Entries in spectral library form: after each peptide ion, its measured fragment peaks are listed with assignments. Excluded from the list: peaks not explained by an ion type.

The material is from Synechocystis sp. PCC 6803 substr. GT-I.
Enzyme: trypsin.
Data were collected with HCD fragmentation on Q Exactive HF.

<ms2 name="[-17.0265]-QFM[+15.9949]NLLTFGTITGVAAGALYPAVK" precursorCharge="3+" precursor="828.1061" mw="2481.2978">
<mass_to_charge>171.113 197.129 215.140 228.134 242.149 246.181 258.145 262.085 268.165 306.145 406.142 414.271 456.187 492.191 520.186 569.270 577.335 605.276 633.270 690.418 746.353 761.457 818.477 830.381 847.404 889.514 960.551 976.458 1059.622 1116.639 1217.689</mass_to_charge>
<rel_int>41 51 55 42 45 68 56 88 89 41 332 810 48 201 535 55 273 167 1000 142 143 115 565 53 88 391 426 97 88 217 244</rel_int>
<ion>"internal VA" "internal LT-H2O" "internal LT" "internal NL" "internal VAA" "y2" "internal TGV" "internal M[+15.9949]N" "internal PAV" "internal TFG" "b3" "y4" "b4-CH4SO" "a4" "b4" "b5-CH4SO" "y5" "a5" "b5" "y6" "b6" "y7" "y8" "b7-NH3" "b7" "y9" "y10" "b8-H2O" "y11" "y12" "y13"</ion>
</ms2>
Assignment confidence: firm, 99%